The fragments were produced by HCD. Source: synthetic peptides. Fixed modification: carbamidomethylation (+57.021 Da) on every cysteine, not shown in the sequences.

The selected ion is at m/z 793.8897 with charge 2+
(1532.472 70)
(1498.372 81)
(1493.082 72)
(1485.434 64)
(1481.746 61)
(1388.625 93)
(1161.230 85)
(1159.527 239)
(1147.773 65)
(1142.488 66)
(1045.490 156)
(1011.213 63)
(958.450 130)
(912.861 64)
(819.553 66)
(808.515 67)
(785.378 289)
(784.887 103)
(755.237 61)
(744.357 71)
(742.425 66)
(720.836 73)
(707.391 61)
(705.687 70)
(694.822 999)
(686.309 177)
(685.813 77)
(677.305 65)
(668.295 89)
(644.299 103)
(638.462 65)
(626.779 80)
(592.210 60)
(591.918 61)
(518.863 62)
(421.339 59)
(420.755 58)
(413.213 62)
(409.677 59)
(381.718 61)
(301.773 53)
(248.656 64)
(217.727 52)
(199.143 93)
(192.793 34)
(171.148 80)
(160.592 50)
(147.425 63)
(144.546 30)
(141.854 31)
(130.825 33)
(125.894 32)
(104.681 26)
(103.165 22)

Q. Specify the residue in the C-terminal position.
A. K, lysine.

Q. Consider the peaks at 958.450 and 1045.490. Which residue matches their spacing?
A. Gap: 87.040 | Match: serine (S) | Residue mass: 87.032

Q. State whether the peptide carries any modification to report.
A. No.

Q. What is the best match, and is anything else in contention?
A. VVTQNSSSGNVTHEK (confidence 99%)

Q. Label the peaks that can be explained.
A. 171.15 is a2; 199.14 is b2; 413.21 is y3; 644.30 is y12^2; 685.81 is y13-H2O^2; 686.31 is y13-NH3^2; 694.82 is y13^2; 720.84 is b14^2; 744.36 is y14^2; 784.89 is p-H2O^2; 785.38 is p-NH3^2; 958.45 is y9; 1045.49 is y10; 1142.49 is y11-NH3; 1159.53 is y11; 1388.63 is y13

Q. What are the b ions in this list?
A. b2 and b14.

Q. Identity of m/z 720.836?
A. Identity of m/z 720.836: b14^2 - the first 14 residues (VVTQNSSSGNVTHE), charge 2+.